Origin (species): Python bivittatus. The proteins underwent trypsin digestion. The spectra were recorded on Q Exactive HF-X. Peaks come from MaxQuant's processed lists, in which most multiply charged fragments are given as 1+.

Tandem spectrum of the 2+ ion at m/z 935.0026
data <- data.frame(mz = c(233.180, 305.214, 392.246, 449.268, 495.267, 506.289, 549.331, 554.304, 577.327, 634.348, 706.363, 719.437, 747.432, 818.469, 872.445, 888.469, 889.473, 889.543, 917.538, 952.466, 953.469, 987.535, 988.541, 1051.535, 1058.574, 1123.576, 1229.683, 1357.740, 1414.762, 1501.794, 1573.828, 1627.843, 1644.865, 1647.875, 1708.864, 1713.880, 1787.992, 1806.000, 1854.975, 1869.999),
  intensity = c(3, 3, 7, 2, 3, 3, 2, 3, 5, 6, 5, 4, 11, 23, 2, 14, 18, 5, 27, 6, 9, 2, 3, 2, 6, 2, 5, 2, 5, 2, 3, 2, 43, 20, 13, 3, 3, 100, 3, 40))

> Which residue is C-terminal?
R = arginine.

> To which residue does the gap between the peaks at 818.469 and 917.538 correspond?
The gap equals 99.069 and corresponds to valine (V), which has a residue mass of 99.068.

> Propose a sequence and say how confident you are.
(tmtpro)-SGGAGLAVPGPM(ox)GPAGPR
Probability: 98%

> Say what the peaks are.
305.214 = whole tag | 392.246 = b1 | 449.268 = b2 | 506.289 = b3 | 549.331 = a4 | 554.304 = y6 | 577.327 = b4 | 634.348 = b5 | 719.437 = a6 | 747.432 = b6 | 818.469 = b7 | 888.469 = y10-CH4SO | 889.543 = a8 | 917.538 = b8 | 952.466 = y10 | 987.535 = y11-CH4SO | 1051.535 = y11 | 1058.574 = y12-CH4SO

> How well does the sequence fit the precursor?
Error +0.4 ppm vs. calculated m/z 935.0022.

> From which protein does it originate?
Collagen alpha-1(I) chain (COL1A1, A0A9F2KUT7), residues 161 to 178.

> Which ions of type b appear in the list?
b1, b2, b3, b4, b5, b6, b7 and b8.

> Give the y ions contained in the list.
y6, y10 and y11.